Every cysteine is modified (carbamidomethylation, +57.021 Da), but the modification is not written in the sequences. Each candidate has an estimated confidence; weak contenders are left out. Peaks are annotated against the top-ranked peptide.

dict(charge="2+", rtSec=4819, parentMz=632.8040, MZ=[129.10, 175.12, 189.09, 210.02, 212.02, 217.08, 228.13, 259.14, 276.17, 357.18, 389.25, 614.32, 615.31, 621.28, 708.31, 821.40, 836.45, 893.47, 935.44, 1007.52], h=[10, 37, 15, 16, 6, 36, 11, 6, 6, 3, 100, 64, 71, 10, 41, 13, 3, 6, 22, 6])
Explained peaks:
y1	175.12
y2	276.17
y5	621.28
y6	708.31
y7	821.40
y8	935.44
b2	217.08
y2-NH3	259.14
a2	189.09
int ELN	357.18
Top candidate: SELNLSTDETR - 85% or SEINLSTDETR - 10%
Leucine and isoleucine cannot be told apart here.
PTMs: none
Precursor mass error: -0.7 ppm
Intensity explained: 39%
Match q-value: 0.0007
Protein's organism: Pseudomonas putida
Order not shown by the fragments: S1-E2, T7-E9

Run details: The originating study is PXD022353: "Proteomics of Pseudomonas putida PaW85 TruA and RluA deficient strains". organism=Pseudomonas putida KT2440. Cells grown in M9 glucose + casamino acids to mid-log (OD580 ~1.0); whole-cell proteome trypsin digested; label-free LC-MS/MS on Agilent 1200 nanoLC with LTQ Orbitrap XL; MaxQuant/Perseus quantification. The sample: strain: PaW85 (KT2440 isogenic); material: whole cells; genotype: truA deletion; medium: M9 glucose + casamino acids; time: mid-log phase. Proteins were digested with trypsin. Source instrument: LTQ Orbitrap XL.